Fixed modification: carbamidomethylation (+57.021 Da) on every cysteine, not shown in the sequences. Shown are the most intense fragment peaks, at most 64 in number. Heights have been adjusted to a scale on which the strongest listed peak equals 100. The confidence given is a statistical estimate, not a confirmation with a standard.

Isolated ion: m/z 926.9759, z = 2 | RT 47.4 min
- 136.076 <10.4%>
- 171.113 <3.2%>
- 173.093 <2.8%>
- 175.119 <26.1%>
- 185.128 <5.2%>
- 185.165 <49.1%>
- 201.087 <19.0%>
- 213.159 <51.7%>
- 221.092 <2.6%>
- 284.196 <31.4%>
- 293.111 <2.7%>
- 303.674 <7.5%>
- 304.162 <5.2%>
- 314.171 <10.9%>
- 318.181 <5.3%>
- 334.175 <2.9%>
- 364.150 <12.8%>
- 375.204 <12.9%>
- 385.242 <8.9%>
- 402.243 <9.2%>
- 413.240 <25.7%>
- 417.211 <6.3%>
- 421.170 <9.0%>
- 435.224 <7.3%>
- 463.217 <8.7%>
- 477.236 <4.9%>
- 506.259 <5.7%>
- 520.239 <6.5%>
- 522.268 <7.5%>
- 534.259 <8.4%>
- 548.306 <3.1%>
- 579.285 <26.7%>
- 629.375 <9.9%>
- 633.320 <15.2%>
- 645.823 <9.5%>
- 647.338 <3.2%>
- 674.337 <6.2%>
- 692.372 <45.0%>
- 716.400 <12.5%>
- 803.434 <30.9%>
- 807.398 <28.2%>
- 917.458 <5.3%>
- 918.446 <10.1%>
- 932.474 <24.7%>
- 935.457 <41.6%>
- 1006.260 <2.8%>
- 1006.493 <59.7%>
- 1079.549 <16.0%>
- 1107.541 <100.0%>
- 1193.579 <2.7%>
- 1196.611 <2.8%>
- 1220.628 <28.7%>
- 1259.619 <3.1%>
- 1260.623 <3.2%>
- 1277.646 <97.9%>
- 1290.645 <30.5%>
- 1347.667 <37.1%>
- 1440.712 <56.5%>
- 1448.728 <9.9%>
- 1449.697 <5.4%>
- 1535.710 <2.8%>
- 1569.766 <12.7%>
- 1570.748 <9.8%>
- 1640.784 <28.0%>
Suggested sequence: VIAEYGLTAQDLGFAER
Confidence: 0.99
Modified residues: none
Formula: C83H129N21O27
Calculated mass: 1851.9367 Da
Mass error: +0.3 ppm
Intensity explained: 74%
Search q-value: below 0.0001
Measured neutral mass: 1851.937 Da
Order taken from the database: V1-I2, F14-A15
Fragment annotation: 136.076 = imm Y | 173.093 = internal TA | 175.119 = y1 | 185.128 = internal IA | 185.165 = a2 | 201.087 = internal AE | 213.159 = b2 | 221.092 = internal YG | 284.196 = b3 | 293.111 = internal EY | 304.162 = y2 | 314.171 = internal IAE | 334.175 = internal YGL | 364.150 = internal AEY | 385.242 = a4 | 413.240 = b4 | 421.170 = internal AEYG | 435.224 = internal YGLT | 463.217 = internal EYGL | 477.236 = internal IAEY | 522.268 = y4 | 579.285 = y5 | 633.320 = b6 | 692.372 = y6 | 807.398 = y7 | 935.457 = y8 | 1006.493 = y9 | 1107.541 = y10 | 1220.628 = y11 | 1260.623 = y12-NH3 | 1277.646 = y12 | 1440.712 = y13 | 1569.766 = y14 | 1640.784 = y15
Apparently also in the isolation window: IGFSTGPNFESSGGIQVR (2+), giving 171.113 = b2 | 318.181 = b3 | 402.243 = y3 | 506.259 = b5 | 629.375 = y6 | 716.400 = y7 | 803.434 = y8 | 932.474 = y9 | 1079.549 = y10 | 1290.645 = y12 | 1347.667 = y13

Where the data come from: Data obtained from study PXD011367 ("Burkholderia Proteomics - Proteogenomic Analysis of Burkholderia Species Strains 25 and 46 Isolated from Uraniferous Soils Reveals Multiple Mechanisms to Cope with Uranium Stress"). In terms of species, the sample is from Burkholderia sp. H5.7(2011). The sample: strain: SRS-46; genome: SAMN08567954; material: cells; treatment: untreated (no uranium); dose: 0 µM uranium; time: 1 day; medium: 4 M medium with 0.04% yeast extract. Protease for the digest: trypsin. These spectra were measured on Q Exactive.